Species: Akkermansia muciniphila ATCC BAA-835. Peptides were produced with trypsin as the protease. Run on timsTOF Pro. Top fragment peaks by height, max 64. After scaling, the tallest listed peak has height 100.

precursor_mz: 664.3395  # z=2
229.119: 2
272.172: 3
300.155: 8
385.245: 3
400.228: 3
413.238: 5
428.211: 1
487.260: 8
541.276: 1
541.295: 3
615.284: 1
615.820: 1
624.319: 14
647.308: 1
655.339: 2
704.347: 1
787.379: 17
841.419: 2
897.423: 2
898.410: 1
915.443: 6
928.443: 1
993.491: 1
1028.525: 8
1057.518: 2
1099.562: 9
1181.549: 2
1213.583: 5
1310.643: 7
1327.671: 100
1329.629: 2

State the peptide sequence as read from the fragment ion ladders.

Neutral mass 1326.664 Da (precursor m/z 664.3395, 2+).

y ladder (C-terminus first), start = water + proton (19.018):
y2 272.172: +253.154 = maybe P + R; order not shown
y3 400.228: +128.056 = Q
y4 487.260: +87.032 = S
y5 624.319: +137.059 = H
y6 787.379: +163.060 = Y
y7 915.443: +128.064 = Q
y8 1028.525: +113.082 = L/I
y9 1099.562: +71.037 = A
Gap from the last y ion to MH+: 228.11 = maybe D + L/I, or E + V, or M + P; order not shown

b ladder from the N-terminus, baseline proton = 1.007:
b2 229.119: +228.112 = maybe D + L/I, or E + V, or M + P; order not shown
b3 300.155: +71.036 = A
b4 413.238: +113.083 = L/I
b5 541.295: +128.057 = Q
b7 841.419: +300.124 = maybe H + Y, or N + W; order not shown
b8 928.443: +87.024 = S
Whole peptide (MH+, less water) minus the last b ion: 381.22 = a gap, not read here

So far the sequence reads [228.112]ALQYHSQ[253.154], with masses in place of the unread parts. Read L as L or I.

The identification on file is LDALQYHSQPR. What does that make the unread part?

LD weighs 228.111, for the gap of 228.112.
PR weighs 253.154, for the gap of 253.154.
Whole peptide: calculated 1326.668 Da, measured 1326.664.

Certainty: near certain
Fragment annotation: 229.119 b(2) | 272.172 y(2) | 300.155 b(3) | 385.245 a(4) | 400.228 y(3) | 413.238 b(4) | 428.211 int. DALQ | 487.260 y(4) | 541.276 y(9)-H2O++ | 541.295 b(5) | 624.319 y(5) | 655.339 p-H2O++ | 787.379 y(6) | 841.419 b(7) | 897.423 y(7)-H2O | 898.410 y(7)-NH3 | 915.443 y(7) | 928.443 b(8) | 1028.525 y(8) | 1099.562 y(9) | 1327.671 p